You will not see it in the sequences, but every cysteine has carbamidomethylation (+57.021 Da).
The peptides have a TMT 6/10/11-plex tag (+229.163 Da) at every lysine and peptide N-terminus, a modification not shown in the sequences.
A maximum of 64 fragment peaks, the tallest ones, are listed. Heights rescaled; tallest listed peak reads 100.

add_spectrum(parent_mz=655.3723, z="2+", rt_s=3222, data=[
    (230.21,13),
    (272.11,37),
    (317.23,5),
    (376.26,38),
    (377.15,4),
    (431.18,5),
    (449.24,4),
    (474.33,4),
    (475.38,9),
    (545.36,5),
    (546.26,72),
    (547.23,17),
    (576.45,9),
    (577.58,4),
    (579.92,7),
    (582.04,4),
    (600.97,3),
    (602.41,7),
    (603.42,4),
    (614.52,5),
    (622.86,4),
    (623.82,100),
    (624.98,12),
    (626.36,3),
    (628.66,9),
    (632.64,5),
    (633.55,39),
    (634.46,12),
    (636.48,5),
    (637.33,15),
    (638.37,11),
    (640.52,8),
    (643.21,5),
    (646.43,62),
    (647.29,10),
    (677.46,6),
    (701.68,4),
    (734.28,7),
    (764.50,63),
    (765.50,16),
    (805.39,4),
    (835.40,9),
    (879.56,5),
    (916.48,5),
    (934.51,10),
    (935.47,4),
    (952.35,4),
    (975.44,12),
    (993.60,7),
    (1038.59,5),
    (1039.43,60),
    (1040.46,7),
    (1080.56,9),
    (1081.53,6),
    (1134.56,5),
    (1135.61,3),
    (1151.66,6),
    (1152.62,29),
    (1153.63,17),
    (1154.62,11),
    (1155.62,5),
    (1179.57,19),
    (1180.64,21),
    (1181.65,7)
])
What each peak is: b3 at 546.26; y5 at 764.50; prec-H2O 2+ at 646.43; y1 at 376.26; b3 isotope at 547.23; y5 isotope at 765.50; b7 at 934.51; y3 at 576.45; y2 at 475.38; b6 at 835.40; y7 at 993.60; b5 at 734.28; y4 at 677.46; b7-H2O at 916.48; y6 at 879.56; b2 at 431.18; b1 at 317.23; y1 isotope at 377.15; b7 isotope at 935.47; y3 isotope at 577.58
Putative peptide: SNDSTTVK
Certainty: 0.99
Other contenders: none
Molecular formula: C49[13C]8H98N12[15N]2O20; Precursor error: +0.7 ppm; Matched intensity: 38%; Precursor neutral mass: 1308.730 Da

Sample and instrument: The sample was obtained from Homo sapiens. Digestion of the proteins employed trypsin. Mass spectrometer Orbitrap Fusion, fragmentation CID. Fragment m/z values are accurate only to about 0.5.